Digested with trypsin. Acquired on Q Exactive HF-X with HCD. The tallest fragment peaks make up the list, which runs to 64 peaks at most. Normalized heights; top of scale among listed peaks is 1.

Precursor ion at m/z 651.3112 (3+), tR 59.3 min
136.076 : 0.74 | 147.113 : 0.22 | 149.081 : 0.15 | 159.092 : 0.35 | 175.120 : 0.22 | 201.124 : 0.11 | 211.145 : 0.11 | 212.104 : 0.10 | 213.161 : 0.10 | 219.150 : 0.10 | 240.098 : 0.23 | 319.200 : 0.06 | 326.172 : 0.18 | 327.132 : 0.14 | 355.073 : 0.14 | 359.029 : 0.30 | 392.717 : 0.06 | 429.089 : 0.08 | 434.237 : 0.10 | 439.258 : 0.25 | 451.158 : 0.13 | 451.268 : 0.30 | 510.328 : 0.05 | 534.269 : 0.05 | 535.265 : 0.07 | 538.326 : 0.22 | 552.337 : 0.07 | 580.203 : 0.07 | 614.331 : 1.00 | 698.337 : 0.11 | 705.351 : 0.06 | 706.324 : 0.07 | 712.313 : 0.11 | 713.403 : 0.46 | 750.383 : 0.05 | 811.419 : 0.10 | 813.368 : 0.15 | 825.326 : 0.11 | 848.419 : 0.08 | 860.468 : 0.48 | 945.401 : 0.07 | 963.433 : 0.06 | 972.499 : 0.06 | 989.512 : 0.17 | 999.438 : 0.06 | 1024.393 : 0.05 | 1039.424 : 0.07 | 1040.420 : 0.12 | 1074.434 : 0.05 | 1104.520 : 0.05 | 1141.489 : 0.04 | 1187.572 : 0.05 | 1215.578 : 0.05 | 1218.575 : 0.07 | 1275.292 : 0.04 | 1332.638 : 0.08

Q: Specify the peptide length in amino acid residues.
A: Length: 15 residues.

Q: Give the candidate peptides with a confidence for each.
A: EQSFKNNDEFVYYLR [0.99]

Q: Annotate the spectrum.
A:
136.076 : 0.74 Y immonium | 147.113 : 0.22 unknown | 149.081 : 0.15 unknown | 159.092 : 0.35 unknown | 175.120 : 0.22 y1 | 201.124 : 0.11 unknown | 211.145 : 0.11 unknown | 212.104 : 0.10 unknown | 213.161 : 0.10 unknown | 219.150 : 0.10 unknown | 240.098 : 0.23 b2-H2O | 319.200 : 0.06 unknown | 326.172 : 0.18 unknown | 327.132 : 0.14 b3-H2O | 355.073 : 0.14 unknown | 359.029 : 0.30 unknown | 392.717 : 0.06 unknown | 429.089 : 0.08 unknown | 434.237 : 0.10 y3-NH3 | 439.258 : 0.25 unknown | 451.158 : 0.13 unknown | 451.268 : 0.30 y3 | 510.328 : 0.05 unknown | 534.269 : 0.05 unknown | 535.265 : 0.07 unknown | 538.326 : 0.22 unknown | 552.337 : 0.07 unknown | 580.203 : 0.07 unknown | 614.331 : 1.00 y4 | 698.337 : 0.11 unknown | 705.351 : 0.06 unknown | 706.324 : 0.07 unknown | 712.313 : 0.11 unknown | 713.403 : 0.46 y5 | 750.383 : 0.05 unknown | 811.419 : 0.10 unknown | 813.368 : 0.15 unknown | 825.326 : 0.11 unknown | 848.419 : 0.08 unknown | 860.468 : 0.48 y6 | 945.401 : 0.07 b8-H2O | 963.433 : 0.06 b8 | 972.499 : 0.06 y7-NH3 | 989.512 : 0.17 y7 | 999.438 : 0.06 unknown | 1024.393 : 0.05 unknown | 1039.424 : 0.07 unknown | 1040.420 : 0.12 unknown | 1074.434 : 0.05 unknown | 1104.520 : 0.05 unknown | 1141.489 : 0.04 unknown | 1187.572 : 0.05 unknown | 1215.578 : 0.05 unknown | 1218.575 : 0.07 y9 | 1275.292 : 0.04 unknown | 1332.638 : 0.08 y10